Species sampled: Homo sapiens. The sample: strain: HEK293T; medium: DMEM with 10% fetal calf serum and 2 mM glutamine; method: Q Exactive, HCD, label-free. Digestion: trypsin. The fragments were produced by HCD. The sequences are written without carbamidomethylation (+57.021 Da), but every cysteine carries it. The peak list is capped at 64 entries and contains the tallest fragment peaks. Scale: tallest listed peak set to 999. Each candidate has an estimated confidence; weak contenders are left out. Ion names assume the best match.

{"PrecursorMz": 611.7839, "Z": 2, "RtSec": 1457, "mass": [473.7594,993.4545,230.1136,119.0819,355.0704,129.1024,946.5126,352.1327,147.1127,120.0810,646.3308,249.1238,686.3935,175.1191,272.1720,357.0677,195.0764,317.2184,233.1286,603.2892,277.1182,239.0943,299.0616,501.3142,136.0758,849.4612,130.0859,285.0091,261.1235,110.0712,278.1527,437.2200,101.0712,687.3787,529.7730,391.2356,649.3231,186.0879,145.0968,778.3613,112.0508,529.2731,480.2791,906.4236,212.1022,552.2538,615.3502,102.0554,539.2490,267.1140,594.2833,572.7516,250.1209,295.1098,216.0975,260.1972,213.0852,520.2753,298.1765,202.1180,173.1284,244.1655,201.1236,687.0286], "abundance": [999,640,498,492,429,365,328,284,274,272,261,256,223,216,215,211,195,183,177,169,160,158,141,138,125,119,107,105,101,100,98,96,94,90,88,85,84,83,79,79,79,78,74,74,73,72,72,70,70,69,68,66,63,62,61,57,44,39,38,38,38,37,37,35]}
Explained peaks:
m/z 101.07: immonium Q
m/z 102.06: immonium E
m/z 129.10: y1-H2O
m/z 130.09: y1-NH3
m/z 147.11: y1
m/z 202.12: a2
m/z 212.10: b2-H2O
m/z 213.09: b2-NH3
m/z 230.11: b2
m/z 261.12: y2-NH3
m/z 278.15: y2
m/z 391.24: y3
m/z 520.28: y4
m/z 552.25: y9-H2O(2+)
m/z 649.32: y5
m/z 778.36: y6
m/z 906.42: y7
m/z 993.45: y8
What it could be:
#1 TQSQEEELMK [0.99]
PTMs: none; Elemental formula: C49H83N13O21S; Mass error: -1.2 ppm; Share of listed intensity explained: 28%; Neutral mass: 1221.553 Da